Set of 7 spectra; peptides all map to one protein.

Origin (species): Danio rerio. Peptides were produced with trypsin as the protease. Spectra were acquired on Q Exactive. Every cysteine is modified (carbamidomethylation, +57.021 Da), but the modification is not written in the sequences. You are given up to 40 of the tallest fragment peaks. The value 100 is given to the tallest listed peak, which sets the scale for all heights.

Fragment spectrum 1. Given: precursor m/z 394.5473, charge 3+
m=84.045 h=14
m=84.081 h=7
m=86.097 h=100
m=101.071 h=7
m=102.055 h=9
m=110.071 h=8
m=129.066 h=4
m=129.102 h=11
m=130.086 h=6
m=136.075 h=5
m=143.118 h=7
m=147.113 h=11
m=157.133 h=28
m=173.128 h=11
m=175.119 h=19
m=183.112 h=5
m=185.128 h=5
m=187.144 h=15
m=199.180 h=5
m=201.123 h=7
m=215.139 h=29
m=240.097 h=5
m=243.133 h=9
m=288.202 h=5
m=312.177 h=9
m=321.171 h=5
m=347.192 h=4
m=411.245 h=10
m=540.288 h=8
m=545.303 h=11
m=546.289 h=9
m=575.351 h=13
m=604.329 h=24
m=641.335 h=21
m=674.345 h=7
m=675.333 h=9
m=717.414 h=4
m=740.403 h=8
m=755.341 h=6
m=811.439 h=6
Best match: LEQAVTEVHR
Reliability: 99%
Close rivals: -
Peaks accounted for: 84.045 [immonium E-H2O]; 86.097 [immonium L/I]; 101.071 [immonium Q]; 102.055 [immonium E]; 110.071 [immonium H]; 173.128 [int(VT-CO)]; 175.119 [y(1)]; 183.112 [int(VT-H2O)]; 201.123 [int(VT)]; 215.139 [a(2)]; 243.133 [b(2)]; 312.177 [y(2)]; 321.171 [y(5)^2]; 411.245 [y(3)]; 540.288 [y(4)]; 641.335 [y(5)]; 740.403 [y(6)]; 811.439 [y(7)]

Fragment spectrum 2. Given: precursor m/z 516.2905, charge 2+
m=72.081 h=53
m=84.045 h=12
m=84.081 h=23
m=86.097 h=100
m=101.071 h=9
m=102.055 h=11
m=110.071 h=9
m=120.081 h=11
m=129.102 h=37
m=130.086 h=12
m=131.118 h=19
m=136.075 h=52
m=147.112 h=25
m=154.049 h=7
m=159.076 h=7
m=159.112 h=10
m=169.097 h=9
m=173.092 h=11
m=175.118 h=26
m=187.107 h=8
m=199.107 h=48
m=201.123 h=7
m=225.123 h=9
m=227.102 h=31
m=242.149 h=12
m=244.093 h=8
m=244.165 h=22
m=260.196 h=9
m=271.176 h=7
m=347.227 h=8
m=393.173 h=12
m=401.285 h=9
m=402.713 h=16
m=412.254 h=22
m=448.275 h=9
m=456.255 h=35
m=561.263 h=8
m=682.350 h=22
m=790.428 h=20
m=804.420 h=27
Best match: LQDQVTSLK
Reliability: 99%
Close rivals: -
Peaks accounted for: 72.081 [immonium V]; 84.045 [immonium Q-NH3]; 84.081 [immonium K-NH3]; 86.097 [immonium L/I]; 101.071 [immonium Q]; 129.102 [y(1)-H2O]; 130.086 [y(1)-NH3]; 147.112 [y(1)]; 225.123 [b(2)-NH3]; 242.149 [b(2)]; 260.196 [y(2)]; 347.227 [y(3)]; 448.275 [y(4)]; 790.428 [y(7)]

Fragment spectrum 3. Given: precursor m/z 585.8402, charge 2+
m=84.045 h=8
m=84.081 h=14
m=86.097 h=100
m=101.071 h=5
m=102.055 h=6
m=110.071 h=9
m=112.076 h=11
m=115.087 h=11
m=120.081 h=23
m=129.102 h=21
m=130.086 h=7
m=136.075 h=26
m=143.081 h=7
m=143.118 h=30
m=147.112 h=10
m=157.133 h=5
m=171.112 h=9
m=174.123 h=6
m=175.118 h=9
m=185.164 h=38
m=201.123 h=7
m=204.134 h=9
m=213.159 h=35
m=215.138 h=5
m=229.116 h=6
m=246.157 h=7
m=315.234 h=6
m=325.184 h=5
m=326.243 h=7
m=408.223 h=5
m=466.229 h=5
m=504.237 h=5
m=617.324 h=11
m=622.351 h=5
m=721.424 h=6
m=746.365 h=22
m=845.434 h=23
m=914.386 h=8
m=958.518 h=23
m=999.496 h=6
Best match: VLLVELEEAR
Reliability: 99%
Close rivals: -
Peaks accounted for: 84.045 [immonium E-H2O]; 86.097 [immonium L/I]; 102.055 [immonium E]; 175.118 [y(1)]; 185.164 [a(2)]; 201.123 [int(VE-CO)]; 213.159 [b(2)]; 229.116 [int(VE)]; 246.157 [y(2)]; 326.243 [b(3)]; 504.237 [y(4)]; 617.324 [y(5)]; 746.365 [y(6)]; 845.434 [y(7)]; 958.518 [y(8)]

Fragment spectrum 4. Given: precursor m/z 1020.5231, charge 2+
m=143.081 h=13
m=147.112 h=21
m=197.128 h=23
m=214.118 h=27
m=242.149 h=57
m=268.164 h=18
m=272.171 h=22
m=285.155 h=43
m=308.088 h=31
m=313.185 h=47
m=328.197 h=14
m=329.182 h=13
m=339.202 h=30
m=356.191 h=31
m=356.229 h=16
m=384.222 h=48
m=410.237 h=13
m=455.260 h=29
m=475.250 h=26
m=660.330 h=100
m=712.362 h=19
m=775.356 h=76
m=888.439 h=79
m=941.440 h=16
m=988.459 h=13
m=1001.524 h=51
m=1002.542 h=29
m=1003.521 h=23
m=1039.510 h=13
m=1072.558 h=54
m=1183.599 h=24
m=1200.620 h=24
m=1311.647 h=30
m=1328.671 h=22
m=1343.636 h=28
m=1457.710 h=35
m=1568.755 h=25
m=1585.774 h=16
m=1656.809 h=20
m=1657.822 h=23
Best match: AAVAAAQEQQALLDGQEQAK
Reliability: 99%
Close rivals: -
Peaks accounted for: 143.081 [b(2)]; 147.112 [y(1)]; 214.118 [int(AAA)]; 242.149 [b(3)]; 313.185 [b(4)]; 328.197 [y(3)-H2O]; 329.182 [y(3)-NH3]; 356.229 [a(5)]; 384.222 [b(5)]; 455.260 [b(6)]; 475.250 [y(4)]; 660.330 [y(6)]; 712.362 [b(8)]; 775.356 [y(7)]; 888.439 [y(8)]; 1001.524 [y(9)]; 1039.510 [b(11)]; 1072.558 [y(10)]; 1183.599 [y(11)-NH3]; 1200.620 [y(11)]; 1311.647 [y(12)-NH3]; 1328.671 [y(12)]; 1457.710 [y(13)]; 1568.755 [y(14)-NH3]; 1585.774 [y(14)]; 1656.809 [y(15)]; 1657.822 [y(15)+i]

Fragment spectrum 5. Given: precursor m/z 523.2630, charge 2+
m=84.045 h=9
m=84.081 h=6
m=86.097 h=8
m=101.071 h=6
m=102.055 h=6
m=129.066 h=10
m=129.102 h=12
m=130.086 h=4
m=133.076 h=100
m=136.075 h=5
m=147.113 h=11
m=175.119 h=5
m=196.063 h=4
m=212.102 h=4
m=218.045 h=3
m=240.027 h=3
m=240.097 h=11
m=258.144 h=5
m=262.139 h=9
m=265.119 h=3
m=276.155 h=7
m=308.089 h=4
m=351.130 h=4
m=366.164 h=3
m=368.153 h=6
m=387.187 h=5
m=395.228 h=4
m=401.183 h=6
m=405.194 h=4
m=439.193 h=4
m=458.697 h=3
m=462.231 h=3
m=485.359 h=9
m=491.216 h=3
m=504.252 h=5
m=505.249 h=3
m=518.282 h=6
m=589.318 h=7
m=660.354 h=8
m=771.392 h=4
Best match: EQQAALEEK
Reliability: 99%
Close rivals: -
Peaks accounted for: 84.045 [immonium E-H2O]; 84.081 [immonium K-NH3]; 86.097 [immonium L/I]; 101.071 [immonium Q]; 102.055 [a(1)]; 129.102 [y(1)-H2O]; 130.086 [y(1)-NH3]; 147.113 [y(1)]; 240.097 [b(2)-H2O]; 258.144 [y(2)-H2O]; 276.155 [y(2)]; 368.153 [b(3)-H2O]; 387.187 [y(3)-H2O]; 405.194 [y(3)]; 439.193 [b(4)-H2O]; 518.282 [y(4)]; 589.318 [y(5)]; 660.354 [y(6)]; 771.392 [y(7)-NH3]

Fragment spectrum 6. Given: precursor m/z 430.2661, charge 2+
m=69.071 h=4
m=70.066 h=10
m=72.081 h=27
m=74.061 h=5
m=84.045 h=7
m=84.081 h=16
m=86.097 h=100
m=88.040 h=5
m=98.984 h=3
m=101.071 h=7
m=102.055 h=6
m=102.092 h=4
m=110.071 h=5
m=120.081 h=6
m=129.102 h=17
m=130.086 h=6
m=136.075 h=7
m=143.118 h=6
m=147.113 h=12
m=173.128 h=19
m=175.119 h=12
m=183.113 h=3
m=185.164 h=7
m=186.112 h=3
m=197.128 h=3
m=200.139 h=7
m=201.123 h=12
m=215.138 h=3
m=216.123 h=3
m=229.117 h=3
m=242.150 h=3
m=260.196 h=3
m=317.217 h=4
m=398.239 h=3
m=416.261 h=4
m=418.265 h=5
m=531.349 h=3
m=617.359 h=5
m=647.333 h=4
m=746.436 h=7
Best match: ISQLTGIK
Reliability: 99%
Close rivals: -
Peaks accounted for: 74.061 [immonium T]; 84.045 [immonium Q-NH3]; 84.081 [immonium K-NH3]; 86.097 [immonium L/I]; 101.071 [immonium Q]; 129.102 [y(1)-H2O]; 130.086 [y(1)-NH3]; 147.113 [y(1)]; 173.128 [a(2)]; 183.113 [b(2)-H2O]; 197.128 [int(LT-H2O)]; 201.123 [b(2)]; 215.138 [int(LT)]; 242.150 [int(QL)]; 260.196 [y(2)]; 317.217 [y(3)]; 418.265 [y(4)]; 531.349 [y(5)]; 746.436 [y(7)]

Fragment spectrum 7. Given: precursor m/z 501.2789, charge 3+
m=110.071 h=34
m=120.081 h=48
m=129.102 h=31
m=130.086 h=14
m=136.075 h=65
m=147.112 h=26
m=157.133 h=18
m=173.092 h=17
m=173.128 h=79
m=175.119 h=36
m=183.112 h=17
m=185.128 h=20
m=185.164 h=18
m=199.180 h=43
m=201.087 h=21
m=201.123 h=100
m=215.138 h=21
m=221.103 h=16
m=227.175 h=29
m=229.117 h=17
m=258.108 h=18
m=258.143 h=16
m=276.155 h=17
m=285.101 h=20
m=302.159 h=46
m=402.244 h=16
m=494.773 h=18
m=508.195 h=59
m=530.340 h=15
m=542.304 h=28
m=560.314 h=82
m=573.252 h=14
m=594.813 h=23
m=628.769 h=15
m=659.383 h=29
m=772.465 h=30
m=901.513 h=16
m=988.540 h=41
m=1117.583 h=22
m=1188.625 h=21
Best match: LSIAESELENLRK
Reliability: 99%
Close rivals: -
Peaks accounted for: 129.102 [y(1)-H2O]; 130.086 [y(1)-NH3]; 147.112 [y(1)]; 173.128 [a(2)]; 183.112 [b(2)-H2O]; 201.123 [b(2)]; 494.773 [y(8)^2]; 530.340 [y(4)]; 594.813 [y(10)^2]; 659.383 [y(5)]; 772.465 [y(6)]; 901.513 [y(7)]; 988.540 [y(8)]; 1117.583 [y(9)]; 1188.625 [y(10)]

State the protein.
Nucleoprotein TPR (tprb, Q5RI09).